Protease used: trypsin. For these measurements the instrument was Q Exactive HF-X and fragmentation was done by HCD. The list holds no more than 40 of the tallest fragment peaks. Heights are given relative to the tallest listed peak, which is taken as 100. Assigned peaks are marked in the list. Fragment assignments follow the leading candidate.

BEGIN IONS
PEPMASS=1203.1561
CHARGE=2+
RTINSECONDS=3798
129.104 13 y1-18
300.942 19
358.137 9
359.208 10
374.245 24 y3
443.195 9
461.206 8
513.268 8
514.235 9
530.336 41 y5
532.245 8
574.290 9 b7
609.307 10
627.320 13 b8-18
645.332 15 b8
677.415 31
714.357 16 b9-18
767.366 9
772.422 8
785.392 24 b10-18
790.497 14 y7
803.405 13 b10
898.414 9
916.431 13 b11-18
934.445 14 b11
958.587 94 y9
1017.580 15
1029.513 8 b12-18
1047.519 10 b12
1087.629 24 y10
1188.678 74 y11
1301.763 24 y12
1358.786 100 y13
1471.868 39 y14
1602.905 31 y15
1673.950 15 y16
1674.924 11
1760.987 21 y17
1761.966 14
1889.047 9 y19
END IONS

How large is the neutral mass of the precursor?
2404.298 Da, from (m/z − 1.00728) × 2.

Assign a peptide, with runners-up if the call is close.
ALSSSAGASAMLGITEPALFGVNLK
Confidence in the match: confident, 99%
Other contenders: -

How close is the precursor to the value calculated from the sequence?
From the calculated m/z, 1203.1409, an error of +12.7 ppm follows.

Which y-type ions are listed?
y3, y5, y7, y9, y10, y11, y12, y13, y14, y15, y16, y17 and y19.

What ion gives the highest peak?
For m/z 1358.786, the assignment is y13: the last 13 residues (GITEPALFGVNLK), charge 1+.